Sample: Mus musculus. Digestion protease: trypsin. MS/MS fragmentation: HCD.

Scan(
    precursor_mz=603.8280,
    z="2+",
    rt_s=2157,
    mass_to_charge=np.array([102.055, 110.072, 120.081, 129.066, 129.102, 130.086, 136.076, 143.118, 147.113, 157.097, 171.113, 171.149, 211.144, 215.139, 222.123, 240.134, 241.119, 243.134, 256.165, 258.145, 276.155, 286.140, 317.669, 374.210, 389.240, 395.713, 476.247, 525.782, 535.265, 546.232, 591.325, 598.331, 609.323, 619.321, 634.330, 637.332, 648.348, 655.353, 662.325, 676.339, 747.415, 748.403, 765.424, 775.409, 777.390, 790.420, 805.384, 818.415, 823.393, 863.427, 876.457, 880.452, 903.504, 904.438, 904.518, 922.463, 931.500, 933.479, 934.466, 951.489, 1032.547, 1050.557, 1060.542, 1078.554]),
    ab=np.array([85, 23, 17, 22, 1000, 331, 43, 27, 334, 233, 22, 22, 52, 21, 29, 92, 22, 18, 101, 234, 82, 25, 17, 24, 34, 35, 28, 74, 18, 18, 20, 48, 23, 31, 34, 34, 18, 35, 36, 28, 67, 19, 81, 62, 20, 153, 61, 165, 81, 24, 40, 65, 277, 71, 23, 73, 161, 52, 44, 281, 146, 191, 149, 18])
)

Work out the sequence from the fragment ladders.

The neutral mass calculated from the precursor m/z 603.8280 and charge 2+ is 1205.641 Da.

y ladder (C-terminus first), start = water + proton (19.018):
y1 147.113: +128.095 = K
y2 276.155: +129.042 = E
y3 389.240: +113.085 = L/I
y5 609.323: +220.083 = a gap that may be G + Y (this step gives no order)
y6 765.424: +156.101 = R
y7 880.452: +115.028 = D
y8 951.489: +71.037 = A
y9 1050.557: +99.068 = V
Gap between the last y ion and the whole peptide (MH+): 156.09 = a gap that may be R, or G + V (this step gives no order)

b series, N-terminal residue first, counted from a proton (1.007):
b? 157.097: +156.090 = a gap that may be R, or G + V (this step gives no order)
b? 256.165: +99.068 = V
b? 598.331: +342.166 = a gap that may be R + W (this step gives no order)
b? 655.353: +57.022 = G
b? 818.415: +163.062 = Y
b? 931.500: +113.085 = L/I
b? 1060.542: +129.042 = E
From the final b ion to the whole peptide (MH+ minus water): 128.10 = K

That gives <156.090>VADRGYLEK; these steps do not settle the rest. Each L may be isoleucine.

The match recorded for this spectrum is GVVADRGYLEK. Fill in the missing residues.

156.090 = GV (calculated 156.090)
Peptide mass: 1205.640 Da (calculated).

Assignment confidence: very high
Peak identities:
Imm-E: 102.055
a2+: 129.102
y1-NH3+: 130.086
Imm-Y: 136.076
int VA-CO: 143.118
y1+: 147.113
b2+: 157.097
int VA: 171.113
int LE-CO: 215.139
int LE: 243.134
b3+: 256.165
y2-H2O+: 258.145
y2+: 276.155
int VAD: 286.140
y6-H2O++: 374.210
y3+: 389.240
y8++: 476.247
y9++: 525.782
b6+: 598.331
y5+: 609.323
b7+: 655.353
y6-H2O+: 747.415
y6-NH3+: 748.403
y6+: 765.424
a8+: 790.420
b8+: 818.415
y7-NH3+: 863.427
y7+: 880.452
a9+: 903.504
b9+: 931.500
y8-H2O+: 933.479
y8-NH3+: 934.466
y8+: 951.489
y9-H2O+: 1032.547
y9+: 1050.557
b10+: 1060.542